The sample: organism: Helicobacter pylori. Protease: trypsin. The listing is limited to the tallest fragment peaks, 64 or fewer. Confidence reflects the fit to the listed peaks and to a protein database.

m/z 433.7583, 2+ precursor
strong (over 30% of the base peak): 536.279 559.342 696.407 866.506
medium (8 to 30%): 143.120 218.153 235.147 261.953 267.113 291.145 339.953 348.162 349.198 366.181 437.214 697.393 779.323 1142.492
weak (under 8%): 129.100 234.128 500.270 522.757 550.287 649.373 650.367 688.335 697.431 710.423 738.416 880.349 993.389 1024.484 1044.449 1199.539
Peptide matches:
1. (+57.02)-LHEVLAK - probable, 85%
Chemical formula: C39H67N11O11
Calculated monoisotopic mass: 865.5022 Da
Intensity explained: 55%
Bonds covered: 5 of 6
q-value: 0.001
Precursor neutral mass: 865.502 Da
Order not fixed by the main ion series: A6-K7
Assignments: 143.120 [a1]; 218.153 [y2]; 366.181 [internal-HEV]; 437.214 [b3]; 536.279 [b4]; 559.342 [y5]; 649.373 [b5]; 696.407 [y6]; 866.506 [p]